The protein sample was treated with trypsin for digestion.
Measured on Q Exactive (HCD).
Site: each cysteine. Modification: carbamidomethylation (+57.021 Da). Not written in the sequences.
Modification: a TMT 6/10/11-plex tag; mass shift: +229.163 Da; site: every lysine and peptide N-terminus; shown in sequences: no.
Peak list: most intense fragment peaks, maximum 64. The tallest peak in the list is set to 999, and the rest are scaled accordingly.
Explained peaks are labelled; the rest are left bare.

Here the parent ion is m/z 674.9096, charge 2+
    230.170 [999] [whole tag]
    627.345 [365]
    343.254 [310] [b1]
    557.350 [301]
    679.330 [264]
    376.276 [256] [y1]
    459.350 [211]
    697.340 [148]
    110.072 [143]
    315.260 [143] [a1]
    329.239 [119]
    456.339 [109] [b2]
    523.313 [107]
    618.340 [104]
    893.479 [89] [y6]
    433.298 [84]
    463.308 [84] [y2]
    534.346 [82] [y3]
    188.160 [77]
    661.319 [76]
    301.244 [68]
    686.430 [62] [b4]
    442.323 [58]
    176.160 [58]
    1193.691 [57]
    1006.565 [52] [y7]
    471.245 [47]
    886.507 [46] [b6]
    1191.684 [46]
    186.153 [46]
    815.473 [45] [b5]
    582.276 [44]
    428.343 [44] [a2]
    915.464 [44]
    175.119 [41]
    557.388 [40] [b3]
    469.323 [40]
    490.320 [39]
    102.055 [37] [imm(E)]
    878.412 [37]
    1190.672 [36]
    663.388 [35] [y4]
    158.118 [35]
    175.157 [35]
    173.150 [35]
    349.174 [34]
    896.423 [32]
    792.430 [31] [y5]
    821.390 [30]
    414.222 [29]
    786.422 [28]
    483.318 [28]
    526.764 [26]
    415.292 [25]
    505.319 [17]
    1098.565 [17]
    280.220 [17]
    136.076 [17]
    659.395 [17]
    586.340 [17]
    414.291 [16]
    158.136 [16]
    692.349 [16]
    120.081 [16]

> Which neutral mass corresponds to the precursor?
Taking the proton mass 1.00728 off the m/z and then multiplying by 2 gives 1347.805 Da.

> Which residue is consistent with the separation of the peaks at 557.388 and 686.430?
The distance between the peaks is 129.042, which fits the residue mass of glutamate (E), 129.043.

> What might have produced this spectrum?
LITEEASK
Certainty: high

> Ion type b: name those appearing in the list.
b1, b2, b3, b4, b5 and b6.

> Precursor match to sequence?
Theoretical m/z = 674.9080, thus error = +2.3 ppm.